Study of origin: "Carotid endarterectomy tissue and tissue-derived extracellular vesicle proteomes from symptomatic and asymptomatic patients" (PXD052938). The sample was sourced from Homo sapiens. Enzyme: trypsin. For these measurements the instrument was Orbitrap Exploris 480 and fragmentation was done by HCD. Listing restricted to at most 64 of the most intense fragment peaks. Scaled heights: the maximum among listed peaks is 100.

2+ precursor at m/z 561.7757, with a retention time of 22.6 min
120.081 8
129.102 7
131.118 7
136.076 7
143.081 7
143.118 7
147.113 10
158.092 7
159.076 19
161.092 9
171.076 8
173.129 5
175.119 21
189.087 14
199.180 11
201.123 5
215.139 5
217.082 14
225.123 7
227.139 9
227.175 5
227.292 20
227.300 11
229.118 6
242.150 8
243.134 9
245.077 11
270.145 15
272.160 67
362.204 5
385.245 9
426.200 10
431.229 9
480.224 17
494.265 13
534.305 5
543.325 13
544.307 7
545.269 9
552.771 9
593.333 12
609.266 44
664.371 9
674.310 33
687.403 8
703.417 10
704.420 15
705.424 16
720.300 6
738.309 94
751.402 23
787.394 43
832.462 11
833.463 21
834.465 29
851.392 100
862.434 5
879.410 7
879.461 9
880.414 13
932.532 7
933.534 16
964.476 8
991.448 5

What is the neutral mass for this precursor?
1121.537 Da, which is the difference m/z − 1.00728 multiplied by 2.

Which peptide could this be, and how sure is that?
TGILEESM[Oxidation]AR (confidence 99%)

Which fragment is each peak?
851.392 y7; 738.309 y6; 272.160 b3; 609.266 y5; 787.394 y7-CH4SO; 674.310 y6-CH4SO; 175.119 y1; 159.076 b2; 480.224 y4; 217.082 int(ES); 189.087 int(ES-CO); 199.180 int(IL-CO); 426.200 y7²⁺; 385.245 b4; 243.134 int(LE); 545.269 y5-CH4SO; 552.771 p-H2O²⁺; 964.476 y8; 225.123 int(LE-H2O); 158.092 y1-NH3; 720.300 y6-H2O; 215.139 int(LE-CO); 227.175 int(IL)

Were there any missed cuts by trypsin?
Missed cleavages: none.